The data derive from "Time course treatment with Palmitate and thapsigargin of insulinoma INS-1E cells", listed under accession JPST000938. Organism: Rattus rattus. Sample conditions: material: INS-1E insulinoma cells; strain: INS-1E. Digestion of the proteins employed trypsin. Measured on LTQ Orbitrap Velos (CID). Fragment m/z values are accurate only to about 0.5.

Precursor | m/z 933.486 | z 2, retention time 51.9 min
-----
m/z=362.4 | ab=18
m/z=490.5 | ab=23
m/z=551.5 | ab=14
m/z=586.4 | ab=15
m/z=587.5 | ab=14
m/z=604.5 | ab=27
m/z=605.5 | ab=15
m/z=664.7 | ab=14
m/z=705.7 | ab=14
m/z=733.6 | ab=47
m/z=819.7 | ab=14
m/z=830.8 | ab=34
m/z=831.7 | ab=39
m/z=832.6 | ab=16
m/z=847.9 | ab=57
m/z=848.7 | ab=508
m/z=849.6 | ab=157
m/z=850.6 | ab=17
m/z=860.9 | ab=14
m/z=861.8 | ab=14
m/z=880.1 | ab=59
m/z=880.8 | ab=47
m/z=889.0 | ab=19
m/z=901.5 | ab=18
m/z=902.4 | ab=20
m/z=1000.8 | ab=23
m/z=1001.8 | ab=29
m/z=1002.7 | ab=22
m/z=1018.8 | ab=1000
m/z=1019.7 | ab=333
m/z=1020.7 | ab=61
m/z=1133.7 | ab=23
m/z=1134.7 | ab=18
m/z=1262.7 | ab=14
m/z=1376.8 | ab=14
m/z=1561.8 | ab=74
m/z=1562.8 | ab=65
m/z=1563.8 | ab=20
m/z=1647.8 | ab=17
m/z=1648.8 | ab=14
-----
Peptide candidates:
1) (+304.21)-GQNEDPGSLLTQFR, secure
Modified residues: an iTRAQ 8-plex tag on the N-terminus
Intensity explained: 79%
Bonds covered: 8 of 13
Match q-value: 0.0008
From protein: Amino acid transporter heavy chain SLC3A2 (Slc3a2, Q794F9)
Measured neutral mass: 1864.957 Da
Order taken from the database: P6-G7, S8-L9, T11-R14
Explained peaks:
551.5  y4
664.7  y5
1018.8  y9
1133.7  y10
362.4  b1
490.5  b2
604.5  b3
733.6  b4
848.7  b5
1002.7  b7
1000.8  y9-H2O
1001.8  y9-NH3
830.8  b5-H2O
831.7  b5-NH3
832.6  b5-NH3 iso1
849.6  b5 iso1
1019.7  y9 iso1
1134.7  y10 iso1